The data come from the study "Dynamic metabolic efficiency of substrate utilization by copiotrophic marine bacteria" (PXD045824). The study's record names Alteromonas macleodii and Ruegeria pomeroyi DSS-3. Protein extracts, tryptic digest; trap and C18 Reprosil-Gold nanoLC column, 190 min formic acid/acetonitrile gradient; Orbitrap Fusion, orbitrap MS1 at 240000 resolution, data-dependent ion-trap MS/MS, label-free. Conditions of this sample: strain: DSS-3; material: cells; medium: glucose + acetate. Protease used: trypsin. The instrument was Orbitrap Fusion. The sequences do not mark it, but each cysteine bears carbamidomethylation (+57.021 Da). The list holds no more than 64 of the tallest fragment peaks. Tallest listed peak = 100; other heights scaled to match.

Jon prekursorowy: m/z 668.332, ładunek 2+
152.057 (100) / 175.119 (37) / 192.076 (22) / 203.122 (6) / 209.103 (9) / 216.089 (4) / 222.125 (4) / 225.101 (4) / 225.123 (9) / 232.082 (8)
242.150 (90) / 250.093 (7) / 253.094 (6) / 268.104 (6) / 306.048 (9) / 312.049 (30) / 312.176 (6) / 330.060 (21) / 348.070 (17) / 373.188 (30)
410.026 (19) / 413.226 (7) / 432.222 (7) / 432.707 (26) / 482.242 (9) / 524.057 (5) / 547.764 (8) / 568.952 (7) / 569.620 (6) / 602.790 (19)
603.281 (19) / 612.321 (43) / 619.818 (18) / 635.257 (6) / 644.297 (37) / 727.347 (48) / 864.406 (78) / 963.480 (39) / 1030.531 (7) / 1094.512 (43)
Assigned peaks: 175.119 y1+ +R, 312.176 y2+ +H, 413.226 y3+ +T, 612.321 y5+ +AQ, 727.347 y6+ +D, 864.406 y7+ +H, 432.707 y7++, 963.480 y8+ +V, 482.242 y8++, 1094.512 y9+ +M, 547.764 y9++, 242.150 b2+ +IQ, 373.188 b3+ +M, 602.790 y10-H2O++, 603.281 y10-NH3++, 225.123 b2-NH3+, 253.094 HD internal
Interpretation: IQMVHDAQTHR (secure)
Mods: none
Elemental formula: C55H90N20O17S
Theoretical neutral mass: 1334.6514 Da
Bond coverage: 8 of 10
Taxon: Ruegeria pomeroyi
Measured neutral mass: 1334.649 Da